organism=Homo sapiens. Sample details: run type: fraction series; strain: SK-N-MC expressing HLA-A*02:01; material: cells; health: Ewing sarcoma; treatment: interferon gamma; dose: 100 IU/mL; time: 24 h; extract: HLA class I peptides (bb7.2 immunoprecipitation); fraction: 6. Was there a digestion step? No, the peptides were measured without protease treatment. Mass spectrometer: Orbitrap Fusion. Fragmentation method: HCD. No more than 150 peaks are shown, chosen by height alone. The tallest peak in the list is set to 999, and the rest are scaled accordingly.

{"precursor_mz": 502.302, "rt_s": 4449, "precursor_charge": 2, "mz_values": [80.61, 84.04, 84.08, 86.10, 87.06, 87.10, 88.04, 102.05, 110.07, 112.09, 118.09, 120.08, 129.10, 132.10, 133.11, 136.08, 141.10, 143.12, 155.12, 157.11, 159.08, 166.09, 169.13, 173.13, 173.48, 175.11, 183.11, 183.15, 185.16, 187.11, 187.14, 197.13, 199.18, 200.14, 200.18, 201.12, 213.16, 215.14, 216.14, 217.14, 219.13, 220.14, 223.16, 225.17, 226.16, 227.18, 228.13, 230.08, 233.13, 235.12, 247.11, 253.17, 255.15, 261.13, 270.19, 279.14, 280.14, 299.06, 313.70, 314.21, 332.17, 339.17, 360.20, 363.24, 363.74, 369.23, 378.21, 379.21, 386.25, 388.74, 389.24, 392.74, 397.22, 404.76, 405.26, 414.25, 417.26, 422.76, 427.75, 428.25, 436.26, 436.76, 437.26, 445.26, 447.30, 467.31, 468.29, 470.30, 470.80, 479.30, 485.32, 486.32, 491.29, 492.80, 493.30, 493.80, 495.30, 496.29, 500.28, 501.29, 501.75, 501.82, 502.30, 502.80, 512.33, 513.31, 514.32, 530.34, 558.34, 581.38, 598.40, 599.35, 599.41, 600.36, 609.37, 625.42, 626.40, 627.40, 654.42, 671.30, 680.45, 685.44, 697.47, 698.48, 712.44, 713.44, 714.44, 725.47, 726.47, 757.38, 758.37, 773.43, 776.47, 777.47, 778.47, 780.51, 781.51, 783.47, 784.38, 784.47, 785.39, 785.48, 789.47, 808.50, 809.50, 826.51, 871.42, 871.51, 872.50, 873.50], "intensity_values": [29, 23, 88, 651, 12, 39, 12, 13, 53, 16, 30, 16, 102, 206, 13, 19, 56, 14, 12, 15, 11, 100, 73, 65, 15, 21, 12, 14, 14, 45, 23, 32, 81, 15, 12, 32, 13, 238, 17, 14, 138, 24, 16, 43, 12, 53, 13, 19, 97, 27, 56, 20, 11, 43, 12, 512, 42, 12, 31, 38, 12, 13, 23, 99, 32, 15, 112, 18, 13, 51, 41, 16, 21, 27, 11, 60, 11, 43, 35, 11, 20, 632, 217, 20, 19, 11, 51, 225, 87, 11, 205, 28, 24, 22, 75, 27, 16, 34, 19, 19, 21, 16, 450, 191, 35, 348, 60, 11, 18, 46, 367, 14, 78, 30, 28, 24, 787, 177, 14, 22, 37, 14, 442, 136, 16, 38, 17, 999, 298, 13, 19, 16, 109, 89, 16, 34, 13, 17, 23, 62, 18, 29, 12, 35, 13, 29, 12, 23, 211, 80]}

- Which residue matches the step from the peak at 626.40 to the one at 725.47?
  Subtraction gives 99.07, which matches the residue mass of valine (V) (99.07).

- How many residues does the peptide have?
  It has 9 residues.

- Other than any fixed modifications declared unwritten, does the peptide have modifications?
  Yes. Present: oxidation on M8.

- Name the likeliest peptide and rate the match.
  RLGSVLVM[+15.9949]L
Reliability: 0.98

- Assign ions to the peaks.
  immonium L/I 86.10, immonium L/I isotope 87.10, immonium R-NH3 112.09, y1 132.10, y1 isotope 133.11, internal-VL-CO 185.16, internal-SV 187.11, internal-VL 213.16, y2-CH4SO 215.14, y2-CH4SO isotope 216.14, internal-VM[+15.9949] 247.11, b2-NH3 253.17, y2-H2O 261.13, b2 270.19, y2 279.14, y2 isotope 280.14, b6 2+ 313.70, y3-CH4SO 314.21, y3-H2O 360.20, b7 2+ 363.24, b7 2+ isotope 363.74, y3 378.21, y3 isotope 379.21, a4 386.25, b4-NH3 397.22, b4 414.25, b8-H2O 2+ 427.75, b8-H2O 2+ isotope 428.25, b8 2+ 436.76, b8 2+ isotope 437.26, precursor-CH4SO 2+ 470.30, precursor-CH4SO 2+ isotope 470.80, a5 485.32, a5 isotope 486.32, y4 491.29, precursor-H2O 2+ 493.30, precursor-H2O 2+ isotope 493.80, b5-H2O 495.30, b5-NH3 496.29, precursor 2+ 502.30, precursor 2+ isotope 502.80, b5 513.31, b5 isotope 514.32, a6 598.40, a6 isotope 599.41, b6-NH3 609.37, b6 626.40, b6 isotope 627.40, a7 697.47, a7 isotope 698.48, b7 725.47, b7 isotope 726.47, b8-CH4SO 808.50, b8-CH4SO isotope 809.50, b8 872.50, b8 isotope 873.50

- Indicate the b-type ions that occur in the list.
  b2, b4, b5, b6, b7 and b8.

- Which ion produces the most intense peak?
  The ion at m/z 725.47 is b7, corresponding to the first 7 residues (RLGSVLV), charge 1+.

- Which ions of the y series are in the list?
  y1, y2, y3 and y4.

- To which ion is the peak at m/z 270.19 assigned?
  Assignment for m/z 270.19: b2, i.e. the first 2 residues (RL), charge 1+.